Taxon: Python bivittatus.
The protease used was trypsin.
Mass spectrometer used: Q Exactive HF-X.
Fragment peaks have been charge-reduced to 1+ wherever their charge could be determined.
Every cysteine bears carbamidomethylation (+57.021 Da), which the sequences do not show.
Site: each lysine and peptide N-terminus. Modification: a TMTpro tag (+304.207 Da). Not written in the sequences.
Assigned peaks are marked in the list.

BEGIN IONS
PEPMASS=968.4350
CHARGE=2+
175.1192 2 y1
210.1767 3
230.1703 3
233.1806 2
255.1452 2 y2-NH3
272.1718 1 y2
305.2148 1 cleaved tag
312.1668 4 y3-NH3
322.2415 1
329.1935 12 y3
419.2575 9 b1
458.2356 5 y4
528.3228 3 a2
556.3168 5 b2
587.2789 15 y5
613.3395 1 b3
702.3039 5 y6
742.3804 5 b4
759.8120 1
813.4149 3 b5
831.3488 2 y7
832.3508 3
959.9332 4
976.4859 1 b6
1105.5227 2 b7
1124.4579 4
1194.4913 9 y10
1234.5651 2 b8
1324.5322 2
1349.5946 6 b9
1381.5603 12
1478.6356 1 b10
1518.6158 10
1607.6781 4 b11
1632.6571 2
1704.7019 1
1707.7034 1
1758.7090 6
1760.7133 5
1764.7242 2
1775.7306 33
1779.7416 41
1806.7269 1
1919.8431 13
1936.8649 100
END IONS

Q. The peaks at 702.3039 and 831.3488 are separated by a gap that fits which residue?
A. For a gap of 129.0449, the match is glutamate (E), with residue mass 129.0426.

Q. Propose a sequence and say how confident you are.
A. NHGEAYEEDEEGPR (0.99)

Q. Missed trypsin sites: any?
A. None were missed.

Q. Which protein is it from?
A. DnaJ homolog subfamily A member 4 (DNAJA4, A0A9F2RAY5), residues 420 to 433.

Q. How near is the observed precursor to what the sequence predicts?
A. Calculated m/z: 968.4356; error: -0.6 ppm.

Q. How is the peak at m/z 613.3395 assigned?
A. Ion b3 is the peak at m/z 613.3395: the first 3 residues (NHG), charge 1+.